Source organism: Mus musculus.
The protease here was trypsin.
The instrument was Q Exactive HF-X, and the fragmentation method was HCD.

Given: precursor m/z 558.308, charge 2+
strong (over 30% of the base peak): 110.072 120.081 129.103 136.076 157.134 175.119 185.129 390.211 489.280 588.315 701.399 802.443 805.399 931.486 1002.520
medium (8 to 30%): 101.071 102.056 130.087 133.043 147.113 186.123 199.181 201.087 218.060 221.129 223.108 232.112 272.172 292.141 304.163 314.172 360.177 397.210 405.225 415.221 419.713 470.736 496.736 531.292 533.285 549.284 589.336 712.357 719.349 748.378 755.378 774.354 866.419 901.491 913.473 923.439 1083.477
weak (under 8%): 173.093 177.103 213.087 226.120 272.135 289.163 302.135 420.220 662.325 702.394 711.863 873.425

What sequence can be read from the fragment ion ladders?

Converting the precursor at m/z 558.308 (2+) to neutral mass gives 1114.601 Da.

The y series is read from the C-terminus and starts from water plus a proton (19.018):
y1 175.119: +156.101 = R
y2 304.163: +129.044 = E
y4 531.292: +227.129 = a gap (could be A + R, or L/I + N, or Q + V, in either order)
y5 588.315: +57.023 = G
y6 701.399: +113.084 = L/I
y7 802.443: +101.044 = T
y8 931.486: +129.043 = E
y9 1002.520: +71.034 = A
Last y ion to whole peptide (MH+): 113.09 = L/I

b series (read from the N-terminus; start 1.007, a proton):
b2 185.129: +184.122 = a gap (could be A + L/I, in either order)
b3 314.172: +129.043 = E
b4 415.221: +101.049 = T

Reading, N- to C-terminus: LAETLG(227.129 Da)ER (unresolved stretches are given as masses). I and L are not distinguished.

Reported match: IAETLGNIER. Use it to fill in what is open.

227.129 = NI (calculated 227.127)
Whole peptide: calculated 1114.598 Da, measured 1114.601.

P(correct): 99%
What each peak is: 102.056 (imm. E) | 157.134 (a2) | 175.119 (y1) | 185.129 (b2) | 302.135 (int AET) | 304.163 (y2) | 314.172 (b3) | 397.210 (b4-H2O) | 415.221 (b4) | 531.292 (y4) | 588.315 (y5) | 701.399 (y6) | 802.443 (y7) | 913.473 (y8-H2O) | 931.486 (y8) | 1002.520 (y9)